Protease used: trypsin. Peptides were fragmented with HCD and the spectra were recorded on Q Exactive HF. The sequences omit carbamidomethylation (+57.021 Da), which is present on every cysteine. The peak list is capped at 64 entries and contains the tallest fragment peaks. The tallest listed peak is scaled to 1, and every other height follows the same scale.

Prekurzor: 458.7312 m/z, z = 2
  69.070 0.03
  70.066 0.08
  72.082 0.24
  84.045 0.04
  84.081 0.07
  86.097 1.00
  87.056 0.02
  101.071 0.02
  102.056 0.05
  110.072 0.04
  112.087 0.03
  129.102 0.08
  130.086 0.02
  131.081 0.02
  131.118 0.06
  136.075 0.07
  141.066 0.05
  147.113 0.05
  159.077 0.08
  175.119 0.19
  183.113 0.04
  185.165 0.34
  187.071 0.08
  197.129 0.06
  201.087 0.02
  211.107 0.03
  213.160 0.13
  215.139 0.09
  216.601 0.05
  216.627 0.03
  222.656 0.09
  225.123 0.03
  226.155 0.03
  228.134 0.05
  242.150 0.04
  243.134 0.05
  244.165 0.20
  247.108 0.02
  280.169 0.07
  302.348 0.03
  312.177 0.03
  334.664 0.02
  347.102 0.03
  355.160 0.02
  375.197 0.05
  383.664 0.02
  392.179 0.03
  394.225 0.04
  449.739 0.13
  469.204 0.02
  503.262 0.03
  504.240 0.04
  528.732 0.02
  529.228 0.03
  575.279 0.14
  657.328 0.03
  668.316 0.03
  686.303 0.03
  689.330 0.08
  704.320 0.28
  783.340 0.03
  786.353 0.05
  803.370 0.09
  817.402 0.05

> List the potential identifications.
#1 INGECVPK | 0.99

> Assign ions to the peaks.
70.066 → P immonium
72.082 → V immonium
84.045 → E-18 immonium
84.081 → K-17 immonium
86.097 → L/I immonium
87.056 → N immonium
102.056 → E immonium
129.102 → y1-18
130.086 → y1-17
147.113 → y1
211.107 → b2-17
226.155 → y2-18
228.134 → b2
244.165 → y2
347.102 → int(GEC)
503.262 → y4
689.330 → y6
803.370 → y7
Another precursor seems to contribute: VLEAEAER, 2+, precursor 458.74. Ions: y1 175.119, b2 213.160, y3 375.197, y4 504.240, y5 575.279, y6 704.320, y7 817.402